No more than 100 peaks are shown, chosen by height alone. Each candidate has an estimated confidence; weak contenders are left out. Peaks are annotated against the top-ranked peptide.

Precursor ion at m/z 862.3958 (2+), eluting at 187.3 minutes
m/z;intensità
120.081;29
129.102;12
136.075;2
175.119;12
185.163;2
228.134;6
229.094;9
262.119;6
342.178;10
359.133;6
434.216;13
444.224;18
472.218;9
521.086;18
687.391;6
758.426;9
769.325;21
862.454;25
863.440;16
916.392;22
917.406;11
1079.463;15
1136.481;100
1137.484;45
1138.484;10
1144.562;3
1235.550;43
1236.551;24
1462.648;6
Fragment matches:
| m/z | ion |
|---|---|
| 175.119 | y1 +R |
| 434.216 | y3 +C[Carbamidomethyl]V |
| 769.325 | y6 +GYD |
| 916.392 | y7 +F |
| 1079.463 | y8 +Y |
| 1136.481 | y9 +G |
| 1235.550 | y10 +V |
| 262.119 | b2 +FN |
| 359.133 | b4-NH3 |
| 472.218 | b5-NH3 |
| 228.134 | int GGL |
| 229.094 | int NGG |
| 342.178 | int NGGL |
| 120.081 | imm. F |
| 136.075 | imm. Y |
| 1137.484 | y9 M+1 |
| 1138.484 | y9 M+2 |
| 1236.551 | y10 M+1 |
ID: FNGGLVGYFGYDC[Carbamidomethyl]VR
Estimated confidence: confident, 99%
PTMs: carbamidomethylation on C13
Mass error: -3.1 ppm
Backbone bonds with an ion: 8 of 14
Observed mass: 1722.777 Da
Stretches of unproven order: F1-N2, G3-L5, G10-D12, C13-V14

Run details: Organism: Pseudomonas putida KT2440. Recorded for this sample: strain: PaW85 (KT2440 isogenic); material: whole cells; genotype: rluA deletion; medium: M9 glucose + casamino acids; time: mid-log phase. Protein cleavage by trypsin. The spectra were recorded on LTQ Orbitrap XL.